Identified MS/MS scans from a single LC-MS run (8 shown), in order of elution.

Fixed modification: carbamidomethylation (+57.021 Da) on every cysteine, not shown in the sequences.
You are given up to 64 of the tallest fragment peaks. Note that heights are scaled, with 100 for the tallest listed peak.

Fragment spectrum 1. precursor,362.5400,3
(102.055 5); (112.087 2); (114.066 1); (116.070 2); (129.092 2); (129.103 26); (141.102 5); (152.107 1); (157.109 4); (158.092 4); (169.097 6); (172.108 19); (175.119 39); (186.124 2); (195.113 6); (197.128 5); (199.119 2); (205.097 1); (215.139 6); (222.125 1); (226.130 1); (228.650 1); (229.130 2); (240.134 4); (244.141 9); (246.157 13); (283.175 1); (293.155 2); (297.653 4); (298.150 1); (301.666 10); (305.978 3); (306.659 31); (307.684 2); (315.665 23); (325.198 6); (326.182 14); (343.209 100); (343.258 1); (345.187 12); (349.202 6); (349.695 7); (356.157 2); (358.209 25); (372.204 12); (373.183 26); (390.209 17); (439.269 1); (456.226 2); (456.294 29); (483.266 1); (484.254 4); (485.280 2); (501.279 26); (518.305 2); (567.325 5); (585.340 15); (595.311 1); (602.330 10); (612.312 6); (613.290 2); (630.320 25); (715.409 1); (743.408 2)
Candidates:
#1 RSEKELPAR, 99%
Molecular formula: C45H80N16O15
Precursor error: -0.7 ppm
Intensity explained: 76%
Bond coverage: 7 of 8
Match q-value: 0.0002
Observed mass: 1084.598 Da
Order not fixed by the main ion series: R1-S2
Peak assignments:
(102.055 5) immonium E; (112.087 2) immonium R-NH3; (114.066 1) unassigned; (116.070 2) unassigned; (129.092 2) unassigned; (129.103 26) unassigned; (141.102 5) internal PA-CO; (152.107 1) unassigned; (157.109 4) y1-H2O; (158.092 4) y1-NH3; (169.097 6) internal PA; (172.108 19) y3++; (175.119 39) y1; (186.124 2) unassigned; (195.113 6) unassigned; (197.128 5) unassigned; (199.119 2) unassigned; (205.097 1) unassigned; (215.139 6) unassigned; (222.125 1) unassigned; (226.130 1) b2-H2O; (228.650 1) y4++; (229.130 2) y2-NH3; (240.134 4) unassigned; (244.141 9) b2; (246.157 13) y2; (283.175 1) unassigned; (293.155 2) unassigned; (297.653 4) unassigned; (298.150 1) unassigned; (301.666 10) unassigned; (305.978 3) unassigned; (306.659 31) b5-H2O++; (307.684 2) unassigned; (315.665 23) b5++; (325.198 6) y3-H2O; (326.182 14) y3-NH3; (343.209 100) y3; (343.258 1) unassigned; (345.187 12) a3; (349.202 6) unassigned; (349.695 7) unassigned; (356.157 2) b3-NH3; (358.209 25) unassigned; (372.204 12) b6++; (373.183 26) b3; (390.209 17) unassigned; (439.269 1) y4-NH3; (456.226 2) unassigned; (456.294 29) y4; (483.266 1) b4-H2O; (484.254 4) b4-NH3; (485.280 2) unassigned; (501.279 26) b4; (518.305 2) unassigned; (567.325 5) y5-H2O; (585.340 15) y5; (595.311 1) unassigned; (602.330 10) a5; (612.312 6) b5-H2O; (613.290 2) b5-NH3; (630.320 25) b5; (715.409 1) a6; (743.408 2) b6

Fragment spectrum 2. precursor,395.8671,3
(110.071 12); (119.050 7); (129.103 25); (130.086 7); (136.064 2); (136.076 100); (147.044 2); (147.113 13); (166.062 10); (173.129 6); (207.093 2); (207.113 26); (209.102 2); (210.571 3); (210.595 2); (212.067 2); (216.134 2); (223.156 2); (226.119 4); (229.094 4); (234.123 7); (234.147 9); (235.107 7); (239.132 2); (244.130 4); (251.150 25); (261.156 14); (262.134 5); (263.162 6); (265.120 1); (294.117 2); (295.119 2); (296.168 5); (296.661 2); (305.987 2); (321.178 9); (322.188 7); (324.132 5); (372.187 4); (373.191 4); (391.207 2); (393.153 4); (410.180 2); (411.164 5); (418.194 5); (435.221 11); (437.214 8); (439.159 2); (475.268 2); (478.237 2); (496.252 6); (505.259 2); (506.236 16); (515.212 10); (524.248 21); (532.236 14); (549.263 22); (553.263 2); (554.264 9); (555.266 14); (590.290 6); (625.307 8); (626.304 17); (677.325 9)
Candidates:
#1 IHADSLNNSSK, 99%
Molecular formula: C48H80N16O19
Precursor error: +0.8 ppm
Intensity explained: 41%
Bond coverage: 9 of 10
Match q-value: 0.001
Observed mass: 1184.579 Da
Order not fixed by the main ion series: I1-H2
Peak assignments:
(110.071 12) immonium H; (119.050 7) unassigned; (129.103 25) y1-H2O; (130.086 7) y1-NH3; (136.064 2) unassigned; (136.076 100) unassigned; (147.044 2) unassigned; (147.113 13) y1; (166.062 10) unassigned; (173.129 6) unassigned; (207.093 2) unassigned; (207.113 26) unassigned; (209.102 2) unassigned; (210.571 3) unassigned; (210.595 2) unassigned; (212.067 2) unassigned; (216.134 2) y2-H2O; (223.156 2) a2; (226.119 4) unassigned; (229.094 4) unassigned; (234.123 7) unassigned; (234.147 9) y2; (235.107 7) unassigned; (239.132 2) unassigned; (244.130 4) unassigned; (251.150 25) b2; (261.156 14) unassigned; (262.134 5) unassigned; (263.162 6) unassigned; (265.120 1) unassigned; (294.117 2) unassigned; (295.119 2) unassigned; (296.168 5) unassigned; (296.661 2) unassigned; (305.987 2) unassigned; (321.178 9) y3; (322.188 7) b3; (324.132 5) internal HAD; (372.187 4) unassigned; (373.191 4) unassigned; (391.207 2) unassigned; (393.153 4) unassigned; (410.180 2) unassigned; (411.164 5) internal HADS; (418.194 5) y4-NH3; (435.221 11) y4; (437.214 8) b4; (439.159 2) unassigned; (475.268 2) unassigned; (478.237 2) unassigned; (496.252 6) a5; (505.259 2) unassigned; (506.236 16) b5-H2O; (515.212 10) unassigned; (524.248 21) b5; (532.236 14) y5-NH3; (549.263 22) y5; (553.263 2) unassigned; (554.264 9) unassigned; (555.266 14) unassigned; (590.290 6) unassigned; (625.307 8) unassigned; (626.304 17) unassigned; (677.325 9) unassigned

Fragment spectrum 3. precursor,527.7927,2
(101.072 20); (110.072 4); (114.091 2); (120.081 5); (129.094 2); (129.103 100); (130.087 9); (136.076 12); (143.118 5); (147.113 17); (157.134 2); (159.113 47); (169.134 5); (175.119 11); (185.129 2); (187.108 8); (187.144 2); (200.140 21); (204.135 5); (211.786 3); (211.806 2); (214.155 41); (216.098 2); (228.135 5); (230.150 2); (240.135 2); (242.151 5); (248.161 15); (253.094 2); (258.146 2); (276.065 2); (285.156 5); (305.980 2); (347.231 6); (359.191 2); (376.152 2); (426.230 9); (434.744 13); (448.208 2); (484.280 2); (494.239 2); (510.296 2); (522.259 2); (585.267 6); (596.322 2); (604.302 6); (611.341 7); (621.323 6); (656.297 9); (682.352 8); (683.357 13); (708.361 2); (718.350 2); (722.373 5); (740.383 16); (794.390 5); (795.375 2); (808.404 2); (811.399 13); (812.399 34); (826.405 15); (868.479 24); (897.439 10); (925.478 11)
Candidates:
#1 SVKETYVTK, 99%
Molecular formula: C47H79N11O16
Precursor error: +0.2 ppm
Intensity explained: 49%
Bond coverage: 8 of 8
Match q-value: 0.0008
Observed mass: 1053.571 Da
Order not fixed by the main ion series: none
Peak assignments:
(101.072 20) unassigned; (110.072 4) unassigned; (114.091 2) unassigned; (120.081 5) unassigned; (129.094 2) unassigned; (129.103 100) y1-H2O; (130.087 9) y1-NH3; (136.076 12) immonium Y; (143.118 5) unassigned; (147.113 17) y1; (157.134 2) unassigned; (159.113 47) a2; (169.134 5) unassigned; (175.119 11) unassigned; (185.129 2) unassigned; (187.108 8) b2; (187.144 2) unassigned; (200.140 21) unassigned; (204.135 5) unassigned; (211.786 3) unassigned; (211.806 2) unassigned; (214.155 41) unassigned; (216.098 2) unassigned; (228.135 5) unassigned; (230.150 2) y2-H2O; (240.135 2) unassigned; (242.151 5) unassigned; (248.161 15) y2; (253.094 2) unassigned; (258.146 2) unassigned; (276.065 2) unassigned; (285.156 5) unassigned; (305.980 2) unassigned; (347.231 6) y3; (359.191 2) internal KET; (376.152 2) unassigned; (426.230 9) b4-H2O; (434.744 13) y7++; (448.208 2) unassigned; (484.280 2) y8++; (494.239 2) unassigned; (510.296 2) y4; (522.259 2) internal KETY; (585.267 6) unassigned; (596.322 2) unassigned; (604.302 6) unassigned; (611.341 7) y5; (621.323 6) unassigned; (656.297 9) unassigned; (682.352 8) unassigned; (683.357 13) unassigned; (708.361 2) b6; (718.350 2) unassigned; (722.373 5) y6-H2O; (740.383 16) y6; (794.390 5) unassigned; (795.375 2) unassigned; (808.404 2) unassigned; (811.399 13) unassigned; (812.399 34) unassigned; (826.405 15) unassigned; (868.479 24) y7; (897.439 10) unassigned; (925.478 11) unassigned

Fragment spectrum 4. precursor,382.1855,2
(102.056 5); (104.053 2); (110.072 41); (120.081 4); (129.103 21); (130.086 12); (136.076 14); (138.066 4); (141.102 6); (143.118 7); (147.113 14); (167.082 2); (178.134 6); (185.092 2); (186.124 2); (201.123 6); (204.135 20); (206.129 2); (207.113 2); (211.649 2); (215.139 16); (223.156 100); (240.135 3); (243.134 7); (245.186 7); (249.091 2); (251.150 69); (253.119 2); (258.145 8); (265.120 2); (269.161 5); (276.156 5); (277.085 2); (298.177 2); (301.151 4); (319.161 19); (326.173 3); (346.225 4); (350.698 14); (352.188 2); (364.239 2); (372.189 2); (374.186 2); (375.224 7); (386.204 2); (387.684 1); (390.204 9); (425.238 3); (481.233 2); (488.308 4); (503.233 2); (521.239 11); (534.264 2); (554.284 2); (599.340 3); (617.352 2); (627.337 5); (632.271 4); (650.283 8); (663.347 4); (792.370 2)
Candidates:
#1 IEMADGK, 99%
Molecular formula: C31H54N8O12S
Precursor error: -2.3 ppm
Intensity explained: 28%
Bond coverage: 5 of 6
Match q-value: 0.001
Observed mass: 762.356 Da
Order not fixed by the main ion series: M3-A4
Peak assignments:
(102.056 5) immonium E; (104.053 2) immonium M; (110.072 41) unassigned; (120.081 4) unassigned; (129.103 21) y1-H2O; (130.086 12) y1-NH3; (136.076 14) unassigned; (138.066 4) unassigned; (141.102 6) unassigned; (143.118 7) unassigned; (147.113 14) y1; (167.082 2) unassigned; (178.134 6) unassigned; (185.092 2) unassigned; (186.124 2) y2-H2O; (201.123 6) unassigned; (204.135 20) y2; (206.129 2) unassigned; (207.113 2) unassigned; (211.649 2) unassigned; (215.139 16) a2; (223.156 100) unassigned; (240.135 3) unassigned; (243.134 7) b2; (245.186 7) unassigned; (249.091 2) unassigned; (251.150 69) unassigned; (253.119 2) unassigned; (258.145 8) unassigned; (265.120 2) unassigned; (269.161 5) unassigned; (276.156 5) unassigned; (277.085 2) unassigned; (298.177 2) unassigned; (301.151 4) y3-H2O; (319.161 19) y3; (326.173 3) unassigned; (346.225 4) unassigned; (350.698 14) unassigned; (352.188 2) unassigned; (364.239 2) unassigned; (372.189 2) y4-H2O; (374.186 2) unassigned; (375.224 7) unassigned; (386.204 2) unassigned; (387.684 1) unassigned; (390.204 9) unassigned; (425.238 3) unassigned; (481.233 2) unassigned; (488.308 4) unassigned; (503.233 2) y5-H2O; (521.239 11) y5; (534.264 2) unassigned; (554.284 2) unassigned; (599.340 3) unassigned; (617.352 2) unassigned; (627.337 5) unassigned; (632.271 4) y6-H2O; (650.283 8) y6; (663.347 4) unassigned; (792.370 2) unassigned

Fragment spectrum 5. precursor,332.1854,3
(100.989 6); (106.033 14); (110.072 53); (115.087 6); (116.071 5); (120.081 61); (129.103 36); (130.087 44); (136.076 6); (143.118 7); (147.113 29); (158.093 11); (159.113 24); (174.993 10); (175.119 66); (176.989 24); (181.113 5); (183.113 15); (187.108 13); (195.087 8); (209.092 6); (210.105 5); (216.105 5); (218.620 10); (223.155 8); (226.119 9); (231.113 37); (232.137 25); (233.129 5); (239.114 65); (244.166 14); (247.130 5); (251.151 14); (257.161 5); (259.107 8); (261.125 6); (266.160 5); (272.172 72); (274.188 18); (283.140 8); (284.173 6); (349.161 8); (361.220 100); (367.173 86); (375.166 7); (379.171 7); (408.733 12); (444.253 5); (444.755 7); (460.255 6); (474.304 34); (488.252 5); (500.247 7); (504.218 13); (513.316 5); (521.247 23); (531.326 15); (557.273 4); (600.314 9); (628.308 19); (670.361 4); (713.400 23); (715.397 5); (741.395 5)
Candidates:
#1 THQPGLSVR, 99%
Molecular formula: C42H71N15O13
Precursor error: -1.2 ppm
Intensity explained: 48%
Bond coverage: 7 of 8
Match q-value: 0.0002
Observed mass: 993.534 Da
Order not fixed by the main ion series: T1-H2
Peak assignments:
(100.989 6) unassigned; (106.033 14) unassigned; (110.072 53) immonium H; (115.087 6) unassigned; (116.071 5) unassigned; (120.081 61) unassigned; (129.103 36) unassigned; (130.087 44) unassigned; (136.076 6) unassigned; (143.118 7) unassigned; (147.113 29) unassigned; (158.093 11) y1-NH3; (159.113 24) internal SV-CO; (174.993 10) unassigned; (175.119 66) y1; (176.989 24) unassigned; (181.113 5) y3++; (183.113 15) unassigned; (187.108 13) internal SV; (195.087 8) unassigned; (209.092 6) unassigned; (210.105 5) unassigned; (216.105 5) unassigned; (218.620 10) unassigned; (223.155 8) unassigned; (226.119 9) internal QP; (231.113 37) unassigned; (232.137 25) unassigned; (233.129 5) unassigned; (239.114 65) b2; (244.166 14) unassigned; (247.130 5) unassigned; (251.151 14) unassigned; (257.161 5) y2-NH3; (259.107 8) unassigned; (261.125 6) b5++; (266.160 5) unassigned; (272.172 72) unassigned; (274.188 18) y2; (283.140 8) internal QPG; (284.173 6) unassigned; (349.161 8) b3-H2O; (361.220 100) y3; (367.173 86) b3; (375.166 7) unassigned; (379.171 7) unassigned; (408.733 12) unassigned; (444.253 5) unassigned; (444.755 7) unassigned; (460.255 6) unassigned; (474.304 34) y4; (488.252 5) unassigned; (500.247 7) unassigned; (504.218 13) b5-NH3; (513.316 5) y5-H2O; (521.247 23) b5; (531.326 15) y5; (557.273 4) unassigned; (600.314 9) unassigned; (628.308 19) unassigned; (670.361 4) unassigned; (713.400 23) unassigned; (715.397 5) unassigned; (741.395 5) unassigned

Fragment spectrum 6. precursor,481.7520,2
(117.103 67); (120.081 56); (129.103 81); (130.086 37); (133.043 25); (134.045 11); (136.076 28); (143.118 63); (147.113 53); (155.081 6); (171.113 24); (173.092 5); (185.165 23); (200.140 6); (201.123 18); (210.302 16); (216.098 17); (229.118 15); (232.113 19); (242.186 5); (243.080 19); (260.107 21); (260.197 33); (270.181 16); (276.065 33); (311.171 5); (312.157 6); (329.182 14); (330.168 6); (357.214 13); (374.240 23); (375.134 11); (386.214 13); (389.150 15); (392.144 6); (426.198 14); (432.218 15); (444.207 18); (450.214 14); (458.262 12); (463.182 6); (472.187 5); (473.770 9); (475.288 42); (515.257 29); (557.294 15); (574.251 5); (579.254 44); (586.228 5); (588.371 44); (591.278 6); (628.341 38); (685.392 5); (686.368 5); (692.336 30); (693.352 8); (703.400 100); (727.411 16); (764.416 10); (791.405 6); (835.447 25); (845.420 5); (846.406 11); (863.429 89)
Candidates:
#1 VCDLTNLK, 99%
Molecular formula: C40H71N11O14S
Precursor error: -0.9 ppm
Intensity explained: 50%
Bond coverage: 7 of 7
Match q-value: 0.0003
Observed mass: 961.489 Da
Order not fixed by the main ion series: none
Peak assignments:
(117.103 67) unassigned; (120.081 56) unassigned; (129.103 81) y1-H2O; (130.086 37) y1-NH3; (133.043 25) immonium C(cam); (134.045 11) unassigned; (136.076 28) unassigned; (143.118 63) unassigned; (147.113 53) y1; (155.081 6) unassigned; (171.113 24) unassigned; (173.092 5) unassigned; (185.165 23) unassigned; (200.140 6) unassigned; (201.123 18) unassigned; (210.302 16) unassigned; (216.098 17) unassigned; (229.118 15) unassigned; (232.113 19) a2; (242.186 5) y2-H2O; (243.080 19) unassigned; (260.107 21) b2; (260.197 33) y2; (270.181 16) unassigned; (276.065 33) unassigned; (311.171 5) internal LTN-H2O; (312.157 6) internal DLT-H2O; (329.182 14) internal LTN; (330.168 6) internal DLT; (357.214 13) y3-NH3; (374.240 23) y3; (375.134 11) b3; (386.214 13) unassigned; (389.150 15) internal CDL; (392.144 6) unassigned; (426.198 14) unassigned; (432.218 15) y7++; (444.207 18) internal DLTN; (450.214 14) unassigned; (458.262 12) y4-NH3; (463.182 6) unassigned; (472.187 5) unassigned; (473.770 9) unassigned; (475.288 42) y4; (515.257 29) unassigned; (557.294 15) unassigned; (574.251 5) unassigned; (579.254 44) unassigned; (586.228 5) unassigned; (588.371 44) y5; (591.278 6) unassigned; (628.341 38) unassigned; (685.392 5) y6-H2O; (686.368 5) y6-NH3; (692.336 30) unassigned; (693.352 8) unassigned; (703.400 100) y6; (727.411 16) unassigned; (764.416 10) unassigned; (791.405 6) unassigned; (835.447 25) unassigned; (845.420 5) y7-H2O; (846.406 11) y7-NH3; (863.429 89) y7

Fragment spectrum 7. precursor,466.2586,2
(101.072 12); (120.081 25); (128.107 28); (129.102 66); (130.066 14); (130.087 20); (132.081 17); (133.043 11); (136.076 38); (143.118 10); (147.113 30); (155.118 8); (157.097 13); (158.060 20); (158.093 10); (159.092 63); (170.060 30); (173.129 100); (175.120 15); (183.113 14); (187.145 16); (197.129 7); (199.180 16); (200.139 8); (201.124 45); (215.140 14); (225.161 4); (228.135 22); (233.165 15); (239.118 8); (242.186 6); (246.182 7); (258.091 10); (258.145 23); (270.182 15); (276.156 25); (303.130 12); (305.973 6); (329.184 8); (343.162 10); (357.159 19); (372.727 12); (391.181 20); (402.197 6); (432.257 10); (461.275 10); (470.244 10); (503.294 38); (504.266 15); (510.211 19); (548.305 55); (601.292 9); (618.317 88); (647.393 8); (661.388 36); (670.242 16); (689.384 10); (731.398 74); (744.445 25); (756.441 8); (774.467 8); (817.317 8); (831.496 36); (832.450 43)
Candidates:
#1 VTLNIDEK, 99%
Molecular formula: C40H70N10O15
Precursor error: +0.5 ppm
Intensity explained: 42%
Bond coverage: 7 of 7
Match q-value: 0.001
Observed mass: 930.503 Da
Order not fixed by the main ion series: none
Peak assignments:
(101.072 12) unassigned; (120.081 25) unassigned; (128.107 28) unassigned; (129.102 66) y1-H2O; (130.066 14) unassigned; (130.087 20) y1-NH3; (132.081 17) unassigned; (133.043 11) unassigned; (136.076 38) unassigned; (143.118 10) unassigned; (147.113 30) y1; (155.118 8) unassigned; (157.097 13) unassigned; (158.060 20) unassigned; (158.093 10) unassigned; (159.092 63) unassigned; (170.060 30) unassigned; (173.129 100) a2; (175.120 15) unassigned; (183.113 14) b2-H2O; (187.145 16) unassigned; (197.129 7) unassigned; (199.180 16) unassigned; (200.139 8) unassigned; (201.124 45) b2; (215.140 14) unassigned; (225.161 4) unassigned; (228.135 22) unassigned; (233.165 15) unassigned; (239.118 8) unassigned; (242.186 6) unassigned; (246.182 7) unassigned; (258.091 10) unassigned; (258.145 23) y2-H2O; (270.182 15) unassigned; (276.156 25) y2; (303.130 12) unassigned; (305.973 6) unassigned; (329.184 8) internal TLN; (343.162 10) internal NID; (357.159 19) unassigned; (372.727 12) unassigned; (391.181 20) y3; (402.197 6) unassigned; (432.257 10) unassigned; (461.275 10) unassigned; (470.244 10) unassigned; (503.294 38) unassigned; (504.266 15) y4; (510.211 19) unassigned; (548.305 55) unassigned; (601.292 9) y5-NH3; (618.317 88) y5; (647.393 8) unassigned; (661.388 36) unassigned; (670.242 16) unassigned; (689.384 10) unassigned; (731.398 74) y6; (744.445 25) unassigned; (756.441 8) unassigned; (774.467 8) unassigned; (817.317 8) unassigned; (831.496 36) unassigned; (832.450 43) y7

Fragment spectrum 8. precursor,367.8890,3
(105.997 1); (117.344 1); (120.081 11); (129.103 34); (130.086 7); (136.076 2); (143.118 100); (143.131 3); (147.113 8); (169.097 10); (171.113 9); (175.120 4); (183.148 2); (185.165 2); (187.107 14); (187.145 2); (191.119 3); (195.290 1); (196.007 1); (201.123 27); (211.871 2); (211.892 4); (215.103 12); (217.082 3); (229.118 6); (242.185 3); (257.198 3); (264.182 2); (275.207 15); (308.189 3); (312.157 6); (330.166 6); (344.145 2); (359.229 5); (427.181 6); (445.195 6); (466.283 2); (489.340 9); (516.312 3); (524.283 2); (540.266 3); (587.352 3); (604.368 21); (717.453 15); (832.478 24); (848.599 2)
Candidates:
#1 GIVDIDTIKK, 99%
Molecular formula: C49H88N12O16
Precursor error: +0.9 ppm
Intensity explained: 82%
Bond coverage: 7 of 9
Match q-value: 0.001
Observed mass: 1100.645 Da
Order not fixed by the main ion series: G1-I2, T7-I8
Peak assignments:
(105.997 1) unassigned; (117.344 1) unassigned; (120.081 11) unassigned; (129.103 34) y1-H2O; (130.086 7) y1-NH3; (136.076 2) unassigned; (143.118 100) a2; (143.131 3) unassigned; (147.113 8) y1; (169.097 10) unassigned; (171.113 9) b2; (175.120 4) unassigned; (183.148 2) unassigned; (185.165 2) unassigned; (187.107 14) internal VD-CO; (187.145 2) unassigned; (191.119 3) unassigned; (195.290 1) unassigned; (196.007 1) unassigned; (201.123 27) internal DI-CO; (211.871 2) unassigned; (211.892 4) unassigned; (215.103 12) internal VD; (217.082 3) internal DT; (229.118 6) internal DI; (242.185 3) a3; (257.198 3) y2-H2O; (264.182 2) unassigned; (275.207 15) y2; (308.189 3) unassigned; (312.157 6) internal IDT-H2O; (330.166 6) internal IDT; (344.145 2) internal DID; (359.229 5) y6++; (427.181 6) unassigned; (445.195 6) internal DIDT; (466.283 2) unassigned; (489.340 9) y4; (516.312 3) unassigned; (524.283 2) unassigned; (540.266 3) unassigned; (587.352 3) unassigned; (604.368 21) y5; (717.453 15) y6; (832.478 24) y7; (848.599 2) unassigned

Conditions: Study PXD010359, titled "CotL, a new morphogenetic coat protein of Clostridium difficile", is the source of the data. The sample was taken from Clostridioides difficile 630. Recorded for this sample: strain: 630; material: spores; extract: total spore proteins, urea 8 M. Proteins were cut into peptides with trypsin. Acquisition: HCD on Q Exactive HF.